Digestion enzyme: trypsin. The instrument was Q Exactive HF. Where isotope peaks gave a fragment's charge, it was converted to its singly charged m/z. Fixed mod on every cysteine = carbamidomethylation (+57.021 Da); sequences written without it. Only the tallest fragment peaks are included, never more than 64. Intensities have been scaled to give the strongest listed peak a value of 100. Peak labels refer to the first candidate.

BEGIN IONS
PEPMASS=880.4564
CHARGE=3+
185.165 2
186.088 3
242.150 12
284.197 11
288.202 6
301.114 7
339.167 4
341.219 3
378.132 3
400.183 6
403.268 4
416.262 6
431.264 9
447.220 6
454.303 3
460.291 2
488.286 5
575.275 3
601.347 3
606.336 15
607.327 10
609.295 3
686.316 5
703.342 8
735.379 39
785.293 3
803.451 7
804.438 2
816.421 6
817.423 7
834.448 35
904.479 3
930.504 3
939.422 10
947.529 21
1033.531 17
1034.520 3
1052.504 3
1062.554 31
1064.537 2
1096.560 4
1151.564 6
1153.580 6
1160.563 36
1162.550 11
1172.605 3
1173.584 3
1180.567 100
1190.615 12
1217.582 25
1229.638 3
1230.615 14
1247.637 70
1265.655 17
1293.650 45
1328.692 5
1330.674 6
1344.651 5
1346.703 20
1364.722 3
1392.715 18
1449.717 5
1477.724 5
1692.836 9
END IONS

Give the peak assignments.
- 186.09: int(GQ)
- 242.15: b2
- 288.20: y2
- 301.11: int(GQD)
- 341.22: b3
- 378.13: int(TEM(ox))
- 400.18: int(VGQD)
- 416.26: y3
- 606.34: y4
- 735.38: y5
- 817.42: y6-NH3
- 834.45: y6
- 930.50: y7-NH3
- 947.53: y7
- 1033.53: b9
- 1062.55: y8
- 1162.55: b10-H2O
- 1172.61: y9-H2O
- 1173.58: y9-NH3
- 1180.57: b10
- 1190.62: y9
- 1229.64: y10-H2O
- 1230.62: y10-NH3
- 1247.64: y10
- 1265.66: a11
- 1293.65: b11
- 1328.69: y11-H2O
- 1346.70: y11
- 1364.72: a12
- 1392.72: b12
- 1692.84: b15

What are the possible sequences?
#1 LQVEHPVTEM(ox)IVGQDLVEW(kyn)QIR	strong, 90%

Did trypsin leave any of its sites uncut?
The peptide contains none.

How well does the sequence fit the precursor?
Since the calculated m/z is 880.4548, the error works out to +1.8 ppm.

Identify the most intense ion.
m/z 1180.567 is b10: the first 10 residues (LQVEHPVTEM), charge 1+.

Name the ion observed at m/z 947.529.
The peak at m/z 947.529 comes from y7, that is, the last 7 residues (LVEWQIR), charge 1+.